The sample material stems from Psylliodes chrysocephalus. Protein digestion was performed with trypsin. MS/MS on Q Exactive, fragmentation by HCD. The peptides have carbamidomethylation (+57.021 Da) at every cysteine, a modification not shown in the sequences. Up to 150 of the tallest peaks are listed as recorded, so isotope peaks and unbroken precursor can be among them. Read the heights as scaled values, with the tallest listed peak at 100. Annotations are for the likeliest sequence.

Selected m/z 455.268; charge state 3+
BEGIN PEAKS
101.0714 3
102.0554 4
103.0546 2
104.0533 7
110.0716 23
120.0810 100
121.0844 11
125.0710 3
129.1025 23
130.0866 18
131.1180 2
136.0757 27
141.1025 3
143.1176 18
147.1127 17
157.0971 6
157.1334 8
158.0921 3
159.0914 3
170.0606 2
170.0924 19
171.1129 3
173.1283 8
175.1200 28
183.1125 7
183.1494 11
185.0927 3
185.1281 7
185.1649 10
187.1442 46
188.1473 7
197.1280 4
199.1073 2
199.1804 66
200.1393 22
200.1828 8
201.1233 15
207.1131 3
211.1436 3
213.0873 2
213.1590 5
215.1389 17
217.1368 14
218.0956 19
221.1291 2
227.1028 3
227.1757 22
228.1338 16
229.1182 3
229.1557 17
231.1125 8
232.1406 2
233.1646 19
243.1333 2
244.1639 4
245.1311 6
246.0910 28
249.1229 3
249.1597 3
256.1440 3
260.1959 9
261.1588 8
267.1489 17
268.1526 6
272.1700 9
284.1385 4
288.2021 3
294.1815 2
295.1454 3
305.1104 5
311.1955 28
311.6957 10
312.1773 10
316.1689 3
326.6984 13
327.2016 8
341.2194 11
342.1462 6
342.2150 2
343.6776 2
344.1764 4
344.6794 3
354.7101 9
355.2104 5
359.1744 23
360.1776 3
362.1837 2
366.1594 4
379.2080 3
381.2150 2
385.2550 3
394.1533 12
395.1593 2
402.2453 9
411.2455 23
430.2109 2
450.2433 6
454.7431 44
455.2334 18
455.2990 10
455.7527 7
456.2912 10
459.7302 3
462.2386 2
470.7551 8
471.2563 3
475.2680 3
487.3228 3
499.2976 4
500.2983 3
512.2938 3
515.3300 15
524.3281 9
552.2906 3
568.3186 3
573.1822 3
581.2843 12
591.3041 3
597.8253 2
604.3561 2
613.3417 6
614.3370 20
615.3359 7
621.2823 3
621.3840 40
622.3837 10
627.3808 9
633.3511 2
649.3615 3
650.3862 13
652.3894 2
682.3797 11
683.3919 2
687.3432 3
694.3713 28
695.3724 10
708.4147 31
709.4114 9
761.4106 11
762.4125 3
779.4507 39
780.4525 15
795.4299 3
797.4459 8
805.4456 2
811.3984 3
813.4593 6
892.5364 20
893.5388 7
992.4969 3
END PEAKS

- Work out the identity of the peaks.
  175.1200 (y1) | 312.1773 (y2) | 411.2455 (y3) | 524.3281 (y4) | 621.3840 (y5) | 311.1955 (y5++) | 708.4147 (y6) | 354.7101 (y6++) | 779.4507 (y7) | 892.5364 (y8) | 512.2938 (y9++) | 227.1757 (b2) | 341.2194 (b3) | 158.0921 (y1-NH3) | 604.3561 (y5-NH3) | 568.3186 (b5-NH3) | 199.1804 (a2) | 316.1689 (internal MLA) | 359.1744 (internal LNM) | 430.2109 (internal NMLA) | 104.0533 (immonium M) | 110.0716 (immonium H) | 200.1828 (a2 M+1) | 311.6957 (y5++ M+1) | 355.2104 (y6++ M+1) | 360.1776 (internal LNM M+1) | 622.3837 (y5 M+1) | 709.4114 (y6 M+1) | 780.4525 (y7 M+1) | 893.5388 (y8 M+1)

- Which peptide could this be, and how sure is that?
  LLNMLASPIVHR, near certain, 99%

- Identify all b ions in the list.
  b2 and b3.

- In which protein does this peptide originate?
  HECT-type E3 ubiquitin transferase (PSYICH_LOCUS4427, A0A9P0G604), residues 3382 to 3393.

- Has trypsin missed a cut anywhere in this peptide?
  The peptide contains none.

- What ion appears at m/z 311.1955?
  m/z 311.1955: y5++, the last 5 residues (PIVHR), charge 2+.